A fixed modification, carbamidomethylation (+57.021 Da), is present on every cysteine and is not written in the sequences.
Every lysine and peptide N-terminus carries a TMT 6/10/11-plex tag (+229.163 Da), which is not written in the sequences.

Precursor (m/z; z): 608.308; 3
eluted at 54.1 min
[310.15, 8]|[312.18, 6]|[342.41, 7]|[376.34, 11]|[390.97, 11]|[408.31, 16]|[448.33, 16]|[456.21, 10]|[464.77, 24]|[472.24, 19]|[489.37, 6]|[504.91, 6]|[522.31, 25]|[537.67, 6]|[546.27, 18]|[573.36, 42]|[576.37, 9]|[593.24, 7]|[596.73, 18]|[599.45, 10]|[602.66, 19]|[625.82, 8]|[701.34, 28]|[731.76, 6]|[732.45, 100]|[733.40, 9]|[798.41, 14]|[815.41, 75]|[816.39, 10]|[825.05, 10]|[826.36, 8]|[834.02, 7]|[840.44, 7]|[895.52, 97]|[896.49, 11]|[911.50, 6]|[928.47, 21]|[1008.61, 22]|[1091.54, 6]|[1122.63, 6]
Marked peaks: y2 +HR (312.18) | y3 +C (472.24) | y4 +T (573.36) | y5 +Q (701.34) | y6 +N (815.41) | y6^2+ (408.31) | y7 +I (928.47) | y7^2+ (464.77) | y8 +Y (1091.54) | y8^2+ (546.27) | b2 +EY (522.31) | b4 +PL (732.45) | b5 +Y (895.52) | b5^2+ (448.33) | b6 +I (1008.61) | b6^2+ (504.91) | b7 +N (1122.63) | b8^2+ +Q (625.82) | b11^2+ +TCH (825.05) | y6-NH3 (798.41) | y7-NH3 (911.50) | y7-NH3^2+ or y7-H2O^2+ (456.21) | b4 13C (733.40) | y6 13C (816.39) | b5 13C (896.49)
ID: EYPLYINQTCHR - 99%
Mods: only the fixed ones; Calculated monoisotopic mass: 1821.9035 Da; Bonds covered: 9 of 11; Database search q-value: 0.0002; Source protein: N-myc-interactor (NMI, Q13287); Residues: 221-232; Neutral mass: 1821.902 Da; Order not shown by the fragments: E1-Y2, P3-L4

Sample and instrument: The sample material stems from Homo sapiens. The sample: run type: fraction series; strain: Jurkat; material: cells; health: T-cell acute lymphoblastic leukemia cell line; time: 4 hours; tmt channels: vehicle (DMSO) x3, ALV1 1 µM, ALV2 1 µM; fraction: 24. The digestion used trypsin. Fragment spectra were generated by CID and measured on Orbitrap Fusion Lumos. Expect fragment mass errors of up to 0.5 m/z.